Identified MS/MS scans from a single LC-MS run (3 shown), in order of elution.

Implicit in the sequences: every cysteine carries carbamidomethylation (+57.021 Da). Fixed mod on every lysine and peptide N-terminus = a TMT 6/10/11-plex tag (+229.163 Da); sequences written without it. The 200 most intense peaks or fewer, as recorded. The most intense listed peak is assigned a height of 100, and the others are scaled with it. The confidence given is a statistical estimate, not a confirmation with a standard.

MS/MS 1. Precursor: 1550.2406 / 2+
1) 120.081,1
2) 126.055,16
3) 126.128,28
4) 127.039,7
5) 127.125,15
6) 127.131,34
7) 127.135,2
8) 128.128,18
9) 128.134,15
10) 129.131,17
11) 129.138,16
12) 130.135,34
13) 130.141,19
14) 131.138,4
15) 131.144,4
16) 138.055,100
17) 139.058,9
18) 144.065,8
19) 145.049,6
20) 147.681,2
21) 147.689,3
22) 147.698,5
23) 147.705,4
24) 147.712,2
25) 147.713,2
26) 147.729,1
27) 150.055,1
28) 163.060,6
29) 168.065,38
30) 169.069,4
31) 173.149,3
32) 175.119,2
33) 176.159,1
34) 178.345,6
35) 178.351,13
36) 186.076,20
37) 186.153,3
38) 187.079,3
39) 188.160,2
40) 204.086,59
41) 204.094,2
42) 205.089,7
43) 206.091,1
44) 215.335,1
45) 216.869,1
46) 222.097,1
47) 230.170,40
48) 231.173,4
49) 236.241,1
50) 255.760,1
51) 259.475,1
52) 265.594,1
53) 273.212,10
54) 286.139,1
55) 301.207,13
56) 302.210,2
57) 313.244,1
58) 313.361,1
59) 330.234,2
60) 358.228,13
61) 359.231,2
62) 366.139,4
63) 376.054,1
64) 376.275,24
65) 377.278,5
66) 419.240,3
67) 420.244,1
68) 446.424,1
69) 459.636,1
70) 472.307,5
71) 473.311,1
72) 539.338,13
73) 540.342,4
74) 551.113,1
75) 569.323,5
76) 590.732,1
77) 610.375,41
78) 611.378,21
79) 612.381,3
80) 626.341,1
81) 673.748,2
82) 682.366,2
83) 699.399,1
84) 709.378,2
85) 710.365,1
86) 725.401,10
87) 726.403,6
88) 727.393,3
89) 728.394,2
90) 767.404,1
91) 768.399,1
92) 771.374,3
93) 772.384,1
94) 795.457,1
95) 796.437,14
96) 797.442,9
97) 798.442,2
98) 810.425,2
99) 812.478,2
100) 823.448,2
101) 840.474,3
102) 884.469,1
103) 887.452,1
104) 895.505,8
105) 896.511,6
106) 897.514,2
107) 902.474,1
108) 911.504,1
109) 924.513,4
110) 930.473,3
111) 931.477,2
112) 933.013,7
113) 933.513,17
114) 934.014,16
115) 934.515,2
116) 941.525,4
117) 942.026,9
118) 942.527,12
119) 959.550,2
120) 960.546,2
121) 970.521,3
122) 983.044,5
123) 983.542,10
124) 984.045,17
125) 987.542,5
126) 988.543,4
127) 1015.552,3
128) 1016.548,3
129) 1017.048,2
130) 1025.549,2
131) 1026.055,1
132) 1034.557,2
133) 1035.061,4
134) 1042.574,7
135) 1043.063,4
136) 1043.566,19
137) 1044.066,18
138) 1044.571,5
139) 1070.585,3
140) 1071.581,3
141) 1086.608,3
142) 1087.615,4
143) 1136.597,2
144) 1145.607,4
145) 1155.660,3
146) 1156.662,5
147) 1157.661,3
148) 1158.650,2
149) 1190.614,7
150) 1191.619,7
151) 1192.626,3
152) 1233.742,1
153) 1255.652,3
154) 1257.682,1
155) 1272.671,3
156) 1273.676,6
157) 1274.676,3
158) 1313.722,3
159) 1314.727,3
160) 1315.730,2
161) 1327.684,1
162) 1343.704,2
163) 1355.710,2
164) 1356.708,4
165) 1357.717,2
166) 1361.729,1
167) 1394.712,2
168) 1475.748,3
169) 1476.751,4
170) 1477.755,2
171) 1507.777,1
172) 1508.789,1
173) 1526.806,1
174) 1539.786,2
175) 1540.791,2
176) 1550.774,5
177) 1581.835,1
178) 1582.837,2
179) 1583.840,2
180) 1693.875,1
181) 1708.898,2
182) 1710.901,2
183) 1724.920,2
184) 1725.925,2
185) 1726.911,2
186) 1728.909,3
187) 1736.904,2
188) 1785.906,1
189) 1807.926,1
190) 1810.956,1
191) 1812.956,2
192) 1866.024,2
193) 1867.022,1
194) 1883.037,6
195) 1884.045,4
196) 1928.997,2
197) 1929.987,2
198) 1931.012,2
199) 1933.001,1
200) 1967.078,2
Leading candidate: AGPN(HexNAc2Hex5)GTLFVADAYK isolated at M+1
ID confidence: 90%
Residues the ladder does not order: P3-N4, G5-T6
Peak labels: 126.128: reporter, 127.125: reporter, 127.131: reporter, 127.135: reporter, 128.128: reporter, 128.134: reporter, 129.131: reporter, 129.138: reporter, 130.135: reporter, 130.141: reporter, 131.138: reporter, 131.144: reporter, 138.055: ox HexNAc fragment, 139.058: ox HexNAc fragment 13C, 144.065: ox HexNAc fragment, 168.065: ox HexNAc-2H2O, 169.069: ox HexNAc-2H2O 13C, 186.076: ox HexNAc-H2O, 187.079: ox HexNAc-H2O 13C, 204.086: ox HexNAc, 205.089: ox HexNAc 13C, 206.091: ox HexNAc 13C2, 230.170: cleaved tag, 231.173: cleaved tag 13C, 273.212: a1, 286.139: VAD internal, 301.207: b1, 302.210: b1 13C, 330.234: a2, 358.228: b2, 359.231: b2 13C, 366.139: ox HexHexNAc, 376.275: y1, 377.278: y1 13C, 539.338: y2, 540.342: y2 13C, 569.323: b4, 610.375: y3, 611.378: y3 13C, 612.381: y3 13C2, 699.399: a6, 709.378: b6-H2O, 725.401: y4, 726.403: y4 13C, 727.393: b6, 728.394: b6 13C, 796.437: y5, 797.442: y5 13C, 798.442: y5 13C2, 812.478: a7, 823.448: b7-NH3, 840.474: b7, 895.505: y6, 896.511: y6 13C, 897.514: y6 13C2, 941.525: Y0²⁺, 942.026: Y0²⁺ 13C, 942.527: Y0²⁺ 13C2, 959.550: a8, 960.546: a8 13C, 970.521: b8-NH3, 987.542: b8, 988.543: b8 13C, 1025.549: y7-NH3, 1042.574: y7, 1043.063: Y1²⁺, 1043.566: Y1²⁺ 13C, 1044.066: Y1²⁺ 13C2, 1044.571: Y1²⁺ 13C3, 1086.608: b9, 1087.615: b9 13C, 1155.660: y8, 1156.662: y8 13C, 1157.661: y8 13C2, 1255.652: b11-NH3, 1272.671: b11, 1273.676: b11 13C, 1274.676: b11 13C2, 1313.722: y10, 1314.727: y10 13C, 1315.730: y10 13C2, 1343.704: b12

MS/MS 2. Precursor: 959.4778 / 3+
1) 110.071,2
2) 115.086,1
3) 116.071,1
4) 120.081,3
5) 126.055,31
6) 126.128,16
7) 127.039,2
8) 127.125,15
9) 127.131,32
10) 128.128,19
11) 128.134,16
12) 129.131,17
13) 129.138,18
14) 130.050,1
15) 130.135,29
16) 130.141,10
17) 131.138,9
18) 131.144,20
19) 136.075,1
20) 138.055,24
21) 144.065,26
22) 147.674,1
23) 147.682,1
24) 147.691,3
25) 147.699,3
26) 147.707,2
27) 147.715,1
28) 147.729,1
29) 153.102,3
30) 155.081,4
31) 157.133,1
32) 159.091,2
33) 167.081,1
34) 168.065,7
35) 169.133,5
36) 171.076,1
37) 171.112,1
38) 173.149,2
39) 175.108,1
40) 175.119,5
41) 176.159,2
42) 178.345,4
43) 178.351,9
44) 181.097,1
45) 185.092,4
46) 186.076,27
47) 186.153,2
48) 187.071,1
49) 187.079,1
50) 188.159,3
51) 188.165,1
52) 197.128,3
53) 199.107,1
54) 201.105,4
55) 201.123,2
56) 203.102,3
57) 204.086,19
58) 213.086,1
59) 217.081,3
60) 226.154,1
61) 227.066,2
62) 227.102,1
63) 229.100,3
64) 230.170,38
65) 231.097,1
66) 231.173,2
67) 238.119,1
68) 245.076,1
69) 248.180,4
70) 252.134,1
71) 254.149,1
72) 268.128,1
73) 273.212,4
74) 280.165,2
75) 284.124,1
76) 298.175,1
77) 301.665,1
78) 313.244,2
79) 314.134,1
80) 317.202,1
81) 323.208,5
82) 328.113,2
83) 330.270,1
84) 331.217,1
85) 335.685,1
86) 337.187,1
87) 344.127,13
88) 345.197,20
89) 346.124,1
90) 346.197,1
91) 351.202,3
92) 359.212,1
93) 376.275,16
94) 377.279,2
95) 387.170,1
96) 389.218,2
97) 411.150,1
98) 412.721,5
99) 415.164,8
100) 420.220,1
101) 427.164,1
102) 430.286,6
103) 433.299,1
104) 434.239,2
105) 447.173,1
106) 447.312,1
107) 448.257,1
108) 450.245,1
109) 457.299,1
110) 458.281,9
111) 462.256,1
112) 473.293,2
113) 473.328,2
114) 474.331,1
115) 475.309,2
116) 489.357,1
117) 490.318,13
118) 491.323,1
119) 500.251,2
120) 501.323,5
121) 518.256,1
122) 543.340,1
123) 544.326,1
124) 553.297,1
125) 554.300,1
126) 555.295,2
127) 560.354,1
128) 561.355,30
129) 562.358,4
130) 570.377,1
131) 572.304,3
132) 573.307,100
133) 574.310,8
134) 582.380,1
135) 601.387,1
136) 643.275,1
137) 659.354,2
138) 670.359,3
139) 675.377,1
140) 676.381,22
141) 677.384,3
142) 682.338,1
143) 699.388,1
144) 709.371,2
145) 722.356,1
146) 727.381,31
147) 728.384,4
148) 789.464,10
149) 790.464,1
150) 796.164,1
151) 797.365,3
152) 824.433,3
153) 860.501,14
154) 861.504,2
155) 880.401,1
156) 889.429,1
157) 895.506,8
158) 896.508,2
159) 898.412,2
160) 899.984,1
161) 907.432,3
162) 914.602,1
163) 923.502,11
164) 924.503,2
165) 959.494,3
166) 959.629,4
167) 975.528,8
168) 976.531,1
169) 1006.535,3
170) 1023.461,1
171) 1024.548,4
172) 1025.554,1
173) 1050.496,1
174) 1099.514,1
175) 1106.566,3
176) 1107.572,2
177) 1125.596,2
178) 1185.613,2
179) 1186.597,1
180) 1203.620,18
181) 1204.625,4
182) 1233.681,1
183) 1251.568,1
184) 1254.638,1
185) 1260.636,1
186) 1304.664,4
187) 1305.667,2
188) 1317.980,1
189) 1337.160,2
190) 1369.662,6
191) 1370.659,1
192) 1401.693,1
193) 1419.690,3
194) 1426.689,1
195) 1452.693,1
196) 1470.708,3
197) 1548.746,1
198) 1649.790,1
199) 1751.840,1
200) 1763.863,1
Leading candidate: DLDPGPVTTEDTPMDAIDANK with O-linked sugar of composition HexNAc1 (+203.079 Da); the site is not settled
ID confidence: 90%
Peak labels: 126.128: reporter, 127.125: reporter, 127.131: reporter, 128.128: reporter, 128.134: reporter, 129.131: reporter, 129.138: reporter, 130.135: reporter, 130.141: reporter, 131.138: reporter, 131.144: reporter, 138.055: ox HexNAc fragment, 144.065: ox HexNAc fragment, 155.081: PG internal, 168.065: ox HexNAc-2H2O, 169.133: PV-CO internal, 171.112: TP-CO internal, 175.108: TT-CO internal, 181.097: TP-H2O internal, 185.092: DP-CO internal, 186.076: ox HexNAc-H2O, 187.071: DA internal, 187.079: ox HexNAc-H2O 13C, 197.128: PV internal, 199.107: TP internal, 201.105: PM-CO internal, 201.123: VT internal, 203.102: TT internal, 204.086: ox HexNAc, 213.086: DP internal, 217.081: DT internal, 227.066: ED-H2O internal, 229.100: PM internal, 230.170: cleaved tag, 231.097: TE internal, 231.173: cleaved tag 13C, 245.076: ED internal, 252.134: PGP internal, 254.149: GPV internal, 280.165: PVT-H2O internal, 298.175: PVT internal, 314.134: DTP internal, 328.113: TED-H2O internal, 344.127: PMD internal, 345.197: b1, 346.124: TED internal, 346.197: b1 13C, 351.202: PGPV internal, 376.275: y1, 377.279: y1 13C, 415.164: PMDA internal, 430.286: a2, 447.173: TTED internal, 458.281: b2, 473.293: y2-NH3, 490.318: y2, 491.323: y2 13C, 543.340: y3-H2O, 553.297: PGPVTT internal, 555.295: b3-H2O, 561.355: y3, 562.358: y3 13C, 573.307: b3, 574.310: b3 13C, 643.275: PMDAID internal, 659.354: y4-NH3, 670.359: b4, 676.381: y4, 677.384: y4 13C, 699.388: a5, 709.371: b5-H2O, 727.381: b5, 728.384: b5 13C, 789.464: y5, 790.464: y5 13C, 824.433: b6, 860.501: y6, 861.504: y6 13C, 895.506: a7, 896.508: a7 13C, 923.502: b7, 924.503: b7 13C, 975.528: y7, 976.531: y7 13C, 1006.535: b8-H2O, 1024.548: b8, 1025.554: b8 13C, 1106.566: y8, 1107.572: y8 13C, 1125.596: b9, 1185.613: y9-H2O, 1203.620: y9, 1204.625: y9 13C, 1254.638: b10, 1304.664: y10, 1305.667: y10 13C, 1337.160: Y0²⁺, 1369.662: b11, 1370.659: b11 13C, 1419.690: y11, 1452.693: b12-H2O, 1470.708: b12

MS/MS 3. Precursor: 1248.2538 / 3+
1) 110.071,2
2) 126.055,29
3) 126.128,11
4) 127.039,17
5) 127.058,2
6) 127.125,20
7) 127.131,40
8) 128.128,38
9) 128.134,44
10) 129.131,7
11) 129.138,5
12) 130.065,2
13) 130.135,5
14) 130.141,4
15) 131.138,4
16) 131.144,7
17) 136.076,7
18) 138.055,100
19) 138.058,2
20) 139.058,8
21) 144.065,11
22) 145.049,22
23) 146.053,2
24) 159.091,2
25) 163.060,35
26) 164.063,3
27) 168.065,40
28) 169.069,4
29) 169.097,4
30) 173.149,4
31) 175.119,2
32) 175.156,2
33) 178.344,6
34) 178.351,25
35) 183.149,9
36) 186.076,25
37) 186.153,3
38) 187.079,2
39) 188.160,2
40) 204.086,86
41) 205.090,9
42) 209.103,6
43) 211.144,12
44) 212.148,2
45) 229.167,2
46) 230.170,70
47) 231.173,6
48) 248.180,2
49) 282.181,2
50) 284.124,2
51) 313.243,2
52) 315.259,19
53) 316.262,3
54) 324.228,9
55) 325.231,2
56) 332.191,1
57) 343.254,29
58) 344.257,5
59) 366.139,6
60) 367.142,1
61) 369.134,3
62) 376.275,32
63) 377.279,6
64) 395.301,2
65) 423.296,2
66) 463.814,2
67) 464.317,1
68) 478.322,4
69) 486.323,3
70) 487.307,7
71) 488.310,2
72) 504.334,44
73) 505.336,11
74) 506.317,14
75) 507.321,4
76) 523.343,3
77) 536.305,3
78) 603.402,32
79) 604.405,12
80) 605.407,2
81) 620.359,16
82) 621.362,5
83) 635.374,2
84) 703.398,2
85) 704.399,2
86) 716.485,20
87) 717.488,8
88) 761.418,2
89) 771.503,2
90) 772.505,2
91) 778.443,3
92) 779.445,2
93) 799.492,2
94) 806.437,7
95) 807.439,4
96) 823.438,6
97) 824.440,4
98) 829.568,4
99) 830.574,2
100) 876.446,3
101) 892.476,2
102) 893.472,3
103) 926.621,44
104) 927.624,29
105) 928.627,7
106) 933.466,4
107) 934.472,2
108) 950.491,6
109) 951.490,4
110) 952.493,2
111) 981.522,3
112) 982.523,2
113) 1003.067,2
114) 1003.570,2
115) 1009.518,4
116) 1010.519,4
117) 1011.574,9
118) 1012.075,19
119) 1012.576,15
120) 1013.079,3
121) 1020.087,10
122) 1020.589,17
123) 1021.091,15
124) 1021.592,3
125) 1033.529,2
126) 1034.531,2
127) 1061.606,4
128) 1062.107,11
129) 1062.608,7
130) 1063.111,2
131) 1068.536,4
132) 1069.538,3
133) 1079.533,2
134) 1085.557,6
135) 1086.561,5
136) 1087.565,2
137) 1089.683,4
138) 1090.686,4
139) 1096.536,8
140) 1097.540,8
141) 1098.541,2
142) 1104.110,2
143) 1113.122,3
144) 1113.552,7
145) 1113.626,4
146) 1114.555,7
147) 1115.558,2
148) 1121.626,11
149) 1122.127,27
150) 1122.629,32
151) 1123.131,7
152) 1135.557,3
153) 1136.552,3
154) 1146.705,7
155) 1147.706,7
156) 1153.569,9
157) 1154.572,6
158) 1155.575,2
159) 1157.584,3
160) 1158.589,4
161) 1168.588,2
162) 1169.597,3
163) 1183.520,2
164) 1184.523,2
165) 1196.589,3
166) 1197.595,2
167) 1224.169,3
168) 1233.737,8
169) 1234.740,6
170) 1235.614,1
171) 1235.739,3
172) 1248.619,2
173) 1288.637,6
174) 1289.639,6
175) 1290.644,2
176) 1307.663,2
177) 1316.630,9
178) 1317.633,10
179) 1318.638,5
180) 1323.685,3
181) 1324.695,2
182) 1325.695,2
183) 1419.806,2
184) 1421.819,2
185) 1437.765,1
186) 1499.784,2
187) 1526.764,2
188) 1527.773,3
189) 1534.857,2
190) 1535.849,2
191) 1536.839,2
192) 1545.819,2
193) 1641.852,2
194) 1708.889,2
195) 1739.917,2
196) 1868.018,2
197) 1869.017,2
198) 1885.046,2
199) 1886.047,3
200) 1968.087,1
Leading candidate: IYN(HexNAc2Hex8)WSGYPLLVQK isolated at M+1
ID confidence: 90%
Residues the ladder does not order: none
Peak labels: 126.128: reporter, 127.125: reporter, 127.131: reporter, 128.128: reporter, 128.134: reporter, 129.131: reporter, 129.138: reporter, 130.135: reporter, 130.141: reporter, 131.138: reporter, 131.144: reporter, 136.076: imm Y, 138.055: ox HexNAc fragment, 139.058: ox HexNAc fragment 13C, 144.065: ox HexNAc fragment, 159.091: imm W, 168.065: ox HexNAc-2H2O, 169.069: ox HexNAc-2H2O 13C, 183.149: PL-CO internal, 186.076: ox HexNAc-H2O, 187.079: ox HexNAc-H2O 13C, 204.086: ox HexNAc, 205.090: ox HexNAc 13C, 211.144: PL internal, 212.148: PL internal 13C, 230.170: cleaved tag, 231.173: cleaved tag 13C, 315.259: a1, 316.262: a1 13C, 324.228: PLL internal, 325.231: PLL internal 13C, 343.254: b1, 344.257: b1 13C, 366.139: ox HexHexNAc, 367.142: ox HexHexNAc 13C, 376.275: y1, 377.279: y1 13C, 423.296: PLLV internal, 463.814: y6²⁺, 464.317: y6²⁺ 13C, 478.322: a2, 486.323: y2-H2O, 487.307: y2-NH3, 488.310: y2-NH3 13C, 504.334: y2, 505.336: y2 13C, 506.317: b2, 507.321: b2 13C, 603.402: y3, 604.405: y3 13C, 605.407: y3 13C2, 620.359: b3, 621.362: b3 13C, 716.485: y4, 717.488: y4 13C, 778.443: a4, 779.445: a4 13C, 806.437: b4, 807.439: b4 13C, 829.568: y5, 830.574: y5 13C, 876.446: b5-NH3, 893.472: b5, 926.621: y6, 927.624: y6 13C, 928.627: y6 13C2, 933.466: b6-NH3, 934.472: b6-NH3 13C, 950.491: b6, 951.490: b6 13C, 952.493: b6 13C2, 1020.087: Y0²⁺, 1020.589: Y0²⁺ 13C, 1021.091: Y0²⁺ 13C2, 1021.592: Y0²⁺ 13C3, 1085.557: a7, 1086.561: a7 13C, 1087.565: a7 13C2, 1089.683: y7, 1090.686: y7 13C, 1096.536: b7-NH3, 1097.540: b7-NH3 13C, 1098.541: b7-NH3 13C2, 1113.552: b7, 1114.555: b7 13C, 1115.558: b7 13C2, 1121.626: Y1²⁺, 1122.127: Y1²⁺ 13C, 1122.629: Y1²⁺ 13C2, 1123.131: Y1²⁺ 13C3, 1146.705: y8, 1147.706: y8 13C, 1233.737: y9, 1234.740: y9 13C, 1235.739: y9 13C2, 1323.685: b9, 1324.695: b9 13C, 1325.695: b9 13C2, 1419.806: y10

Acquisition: Species in the dataset: Homo sapiens and Mus musculus. The study profiles proteome, phosphoproteome and enriched kinome of estrogen receptor-positive breast cancer patient-derived xenograft tumors, including ESR1 fusion-driven models, to find kinase reprogramming that could be targeted. Tumors were compared in multiplexed TMT experiments with deep fractionation and by targeted kinobead assays. Recorded for this sample: material: patient-derived xenograft tumor; clinical group: ER-positive breast cancer; fraction: 05. Enzyme: trypsin. Acquisition details: instrument LTQ Orbitrap, fragmentation HCD.